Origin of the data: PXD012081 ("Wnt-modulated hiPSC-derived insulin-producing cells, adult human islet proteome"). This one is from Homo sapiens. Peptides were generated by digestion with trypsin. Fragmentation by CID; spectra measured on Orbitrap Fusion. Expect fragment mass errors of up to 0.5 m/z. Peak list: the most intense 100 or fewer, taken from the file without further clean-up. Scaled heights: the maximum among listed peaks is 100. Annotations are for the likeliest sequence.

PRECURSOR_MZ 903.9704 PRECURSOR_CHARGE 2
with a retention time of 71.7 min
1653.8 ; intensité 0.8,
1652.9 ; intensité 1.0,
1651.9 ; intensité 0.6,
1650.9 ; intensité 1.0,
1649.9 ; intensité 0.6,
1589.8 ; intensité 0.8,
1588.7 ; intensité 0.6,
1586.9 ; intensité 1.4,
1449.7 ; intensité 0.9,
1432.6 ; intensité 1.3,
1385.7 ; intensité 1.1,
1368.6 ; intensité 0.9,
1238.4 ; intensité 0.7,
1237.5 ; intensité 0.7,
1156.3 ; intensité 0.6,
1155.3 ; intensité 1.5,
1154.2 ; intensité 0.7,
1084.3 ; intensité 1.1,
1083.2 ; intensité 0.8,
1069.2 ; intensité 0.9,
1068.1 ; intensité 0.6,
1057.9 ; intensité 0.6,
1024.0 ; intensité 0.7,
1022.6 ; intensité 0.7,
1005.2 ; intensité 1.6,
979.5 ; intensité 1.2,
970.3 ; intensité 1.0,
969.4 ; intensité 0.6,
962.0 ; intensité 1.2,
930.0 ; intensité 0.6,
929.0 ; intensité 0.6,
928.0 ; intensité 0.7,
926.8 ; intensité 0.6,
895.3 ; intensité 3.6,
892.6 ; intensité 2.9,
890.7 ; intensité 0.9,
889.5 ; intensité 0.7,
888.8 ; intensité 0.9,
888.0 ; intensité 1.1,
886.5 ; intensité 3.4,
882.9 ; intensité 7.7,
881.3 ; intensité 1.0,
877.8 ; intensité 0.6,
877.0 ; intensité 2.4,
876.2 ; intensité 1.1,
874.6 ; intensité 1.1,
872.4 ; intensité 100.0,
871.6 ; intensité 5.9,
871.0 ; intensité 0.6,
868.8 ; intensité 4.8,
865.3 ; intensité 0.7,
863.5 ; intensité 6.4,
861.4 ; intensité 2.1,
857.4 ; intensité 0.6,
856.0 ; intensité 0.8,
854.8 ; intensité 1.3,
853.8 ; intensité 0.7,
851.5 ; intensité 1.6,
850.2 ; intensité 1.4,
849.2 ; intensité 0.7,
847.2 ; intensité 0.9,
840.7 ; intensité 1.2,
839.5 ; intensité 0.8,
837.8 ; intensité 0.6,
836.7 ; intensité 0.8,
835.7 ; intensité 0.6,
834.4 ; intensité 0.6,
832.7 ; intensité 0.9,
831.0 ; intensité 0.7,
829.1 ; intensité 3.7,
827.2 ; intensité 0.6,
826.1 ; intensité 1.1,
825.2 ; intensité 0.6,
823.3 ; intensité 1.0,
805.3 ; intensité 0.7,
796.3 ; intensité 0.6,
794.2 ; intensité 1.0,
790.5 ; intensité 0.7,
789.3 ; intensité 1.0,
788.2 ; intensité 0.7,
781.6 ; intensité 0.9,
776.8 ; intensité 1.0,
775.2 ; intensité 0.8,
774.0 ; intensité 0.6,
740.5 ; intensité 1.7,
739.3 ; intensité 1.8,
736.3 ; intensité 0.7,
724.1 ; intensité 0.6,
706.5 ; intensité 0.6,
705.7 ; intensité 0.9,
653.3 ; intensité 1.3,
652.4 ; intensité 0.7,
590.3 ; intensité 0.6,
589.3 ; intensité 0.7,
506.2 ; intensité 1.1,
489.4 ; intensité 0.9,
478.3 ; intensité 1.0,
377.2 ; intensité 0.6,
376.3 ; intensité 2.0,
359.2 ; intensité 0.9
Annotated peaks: y1 (376.3), y1+i (377.2)
Match: (+229.16)-EFM(+15.99)ANTESYLK(+229.16)
Confidence in the match: 90%
Chemical formula: C75[13C]8H129N15[15N]2O25S
Monoisotopic mass: 1805.9275 Da
Explained intensity: 1%
Backbone bonds with an ion: 1 of 10
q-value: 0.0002
Species: Homo sapiens